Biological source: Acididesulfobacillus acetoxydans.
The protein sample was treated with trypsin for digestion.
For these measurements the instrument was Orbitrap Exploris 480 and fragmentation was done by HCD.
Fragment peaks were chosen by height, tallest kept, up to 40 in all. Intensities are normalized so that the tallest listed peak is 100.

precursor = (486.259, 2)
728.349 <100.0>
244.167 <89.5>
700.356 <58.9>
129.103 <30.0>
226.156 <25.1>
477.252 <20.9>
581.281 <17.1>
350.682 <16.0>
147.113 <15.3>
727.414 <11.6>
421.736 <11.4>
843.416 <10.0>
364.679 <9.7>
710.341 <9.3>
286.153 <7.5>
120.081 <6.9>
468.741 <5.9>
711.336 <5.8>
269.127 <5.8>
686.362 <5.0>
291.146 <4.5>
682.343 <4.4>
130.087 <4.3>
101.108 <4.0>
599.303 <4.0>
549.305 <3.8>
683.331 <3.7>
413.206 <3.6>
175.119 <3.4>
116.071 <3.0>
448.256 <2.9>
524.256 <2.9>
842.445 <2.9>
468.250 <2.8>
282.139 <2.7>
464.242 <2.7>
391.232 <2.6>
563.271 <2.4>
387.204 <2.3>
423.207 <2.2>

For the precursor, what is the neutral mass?
970.503 Da, obtained as 2 × (m/z − 1.00728).

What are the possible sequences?
ERHTGFPK
Estimated confidence: firm, 99%

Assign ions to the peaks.
147.113 y1+, 244.167 y2+, 391.232 y3+, 448.256 y4+, 549.305 y5+, 686.362 y6+, 421.736 y7++, 286.153 b2+, 423.207 b3+, 524.256 b4+, 581.281 b5+, 291.146 b5++, 728.349 b6+, 364.679 b6++, 413.206 b7++, 129.103 y1-H2O+, 130.087 y1-NH3+, 226.156 y2-H2O+, 269.127 b2-NH3+, 563.271 b5-H2O+, 282.139 b5-H2O++, 710.341 b6-H2O+, 700.356 a6+, 477.252 p-H2O++, 101.108 immonium K, 120.081 immonium F

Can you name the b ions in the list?
b2, b3, b4, b5, b6 and b7.

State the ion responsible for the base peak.
m/z 728.349, ion b6+, the first 6 residues (ERHTGF), charge 1+.